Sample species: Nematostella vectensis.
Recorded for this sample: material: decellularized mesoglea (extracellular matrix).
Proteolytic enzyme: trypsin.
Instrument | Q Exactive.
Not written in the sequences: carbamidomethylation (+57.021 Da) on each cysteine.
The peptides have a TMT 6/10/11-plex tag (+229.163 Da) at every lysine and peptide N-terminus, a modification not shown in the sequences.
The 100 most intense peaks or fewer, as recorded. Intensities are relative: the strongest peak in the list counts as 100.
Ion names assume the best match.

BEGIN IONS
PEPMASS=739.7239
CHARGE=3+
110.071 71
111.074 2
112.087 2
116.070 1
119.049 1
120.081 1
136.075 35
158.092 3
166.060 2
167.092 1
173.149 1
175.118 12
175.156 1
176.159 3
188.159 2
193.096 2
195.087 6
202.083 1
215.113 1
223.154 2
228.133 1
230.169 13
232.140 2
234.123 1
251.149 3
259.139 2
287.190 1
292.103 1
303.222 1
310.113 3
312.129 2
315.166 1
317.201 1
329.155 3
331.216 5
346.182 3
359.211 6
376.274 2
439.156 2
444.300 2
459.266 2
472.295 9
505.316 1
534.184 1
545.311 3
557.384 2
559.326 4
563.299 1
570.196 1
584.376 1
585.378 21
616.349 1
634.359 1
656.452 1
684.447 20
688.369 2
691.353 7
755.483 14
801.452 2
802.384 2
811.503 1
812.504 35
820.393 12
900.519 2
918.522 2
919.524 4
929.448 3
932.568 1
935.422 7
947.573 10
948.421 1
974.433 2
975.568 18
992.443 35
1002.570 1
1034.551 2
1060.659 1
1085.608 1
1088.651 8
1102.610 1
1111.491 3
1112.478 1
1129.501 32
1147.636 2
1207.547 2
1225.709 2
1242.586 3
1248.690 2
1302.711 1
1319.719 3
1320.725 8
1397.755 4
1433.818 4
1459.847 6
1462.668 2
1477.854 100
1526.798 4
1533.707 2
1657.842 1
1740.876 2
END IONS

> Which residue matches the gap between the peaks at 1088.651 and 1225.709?
Subtraction gives 137.058, which matches the residue mass of histidine (H) (137.059).

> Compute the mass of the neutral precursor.
Applying (m/z − 1.00728) × 3 yields 2216.150 Da.

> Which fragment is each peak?
110.071 = imm H; 111.074 = imm H isotope; 112.087 = imm R-NH3; 136.075 = imm Y; 158.092 = y1-NH3; 167.092 = internal-HG-CO; 175.118 = y1; 195.087 = internal-HG; 215.113 = y2-NH3; 223.154 = internal-LH-CO; 228.133 = internal-IN; 230.169 = intact tag; 232.140 = y2; 251.149 = internal-LH; 310.113 = internal-HGD; 329.155 = y3-NH3; 331.216 = a1; 346.182 = y3; 359.211 = b1; 439.156 = internal-HGDE; 444.300 = a2; 459.266 = y4; 472.295 = b2; 557.384 = a3; 585.378 = b3; 656.452 = a4; 684.447 = b4; 691.353 = y6; 755.483 = b5; 802.384 = y7-H2O; 812.504 = b6; 820.393 = y7; 935.422 = y8; 947.573 = a7; 974.433 = y9-H2O; 975.568 = b7; 992.443 = y9; 1060.659 = a8; 1088.651 = b8; 1111.491 = y10-H2O; 1112.478 = y10-NH3; 1129.501 = y10; 1225.709 = b9; 1242.586 = y11; 1397.755 = b11; 1462.668 = y13; 1526.798 = b12; 1533.707 = y14; 1657.842 = b13; 1740.876 = b14-H2O

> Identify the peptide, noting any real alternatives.
ELLVAGYLHGDEMTINGR - 0.99

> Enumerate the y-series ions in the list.
y1, y2, y3, y4, y6, y7, y8, y9, y10, y11, y13 and y14.

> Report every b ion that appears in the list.
b1, b2, b3, b4, b5, b6, b7, b8, b9, b11, b12 and b13.

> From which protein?
dihydroxy-acid dehydratase (NEMVEDRAFT_v1g239399, A7RMM9), residues 328 to 345.

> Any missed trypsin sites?
No.